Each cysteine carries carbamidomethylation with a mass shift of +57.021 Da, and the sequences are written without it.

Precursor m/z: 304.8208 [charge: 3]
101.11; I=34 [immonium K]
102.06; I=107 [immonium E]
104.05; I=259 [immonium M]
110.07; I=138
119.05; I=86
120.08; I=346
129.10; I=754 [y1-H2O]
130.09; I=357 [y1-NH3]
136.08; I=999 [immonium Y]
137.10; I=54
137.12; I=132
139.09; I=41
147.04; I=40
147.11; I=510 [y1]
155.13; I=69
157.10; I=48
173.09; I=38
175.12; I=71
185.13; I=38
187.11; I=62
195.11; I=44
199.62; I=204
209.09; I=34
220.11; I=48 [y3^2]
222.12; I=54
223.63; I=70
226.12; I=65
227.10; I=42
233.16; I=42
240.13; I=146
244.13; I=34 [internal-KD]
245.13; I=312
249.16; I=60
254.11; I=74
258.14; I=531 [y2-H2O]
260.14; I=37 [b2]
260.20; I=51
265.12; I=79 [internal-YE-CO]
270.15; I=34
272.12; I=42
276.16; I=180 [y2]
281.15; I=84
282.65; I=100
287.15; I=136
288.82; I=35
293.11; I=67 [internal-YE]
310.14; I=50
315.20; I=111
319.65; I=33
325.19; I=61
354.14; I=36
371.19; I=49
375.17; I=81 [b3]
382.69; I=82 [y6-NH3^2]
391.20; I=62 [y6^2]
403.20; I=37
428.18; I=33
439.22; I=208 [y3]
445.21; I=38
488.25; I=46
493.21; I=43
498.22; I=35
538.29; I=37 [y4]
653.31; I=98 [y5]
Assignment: MKDVYEK [99%]
Elemental formula: C40H65N9O13S
Explained intensity: 58%

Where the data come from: The biological source of the sample is Homo sapiens. Recorded for this sample: material: prostate tissue, FFPE radical prostatectomy; method: Super-SILAC spike-in standard, Q Exactive; extract: whole cell protein extract, FASP digest, SAX fractionation. Peptides were produced with trypsin as the protease. Fragment ions were generated by HCD.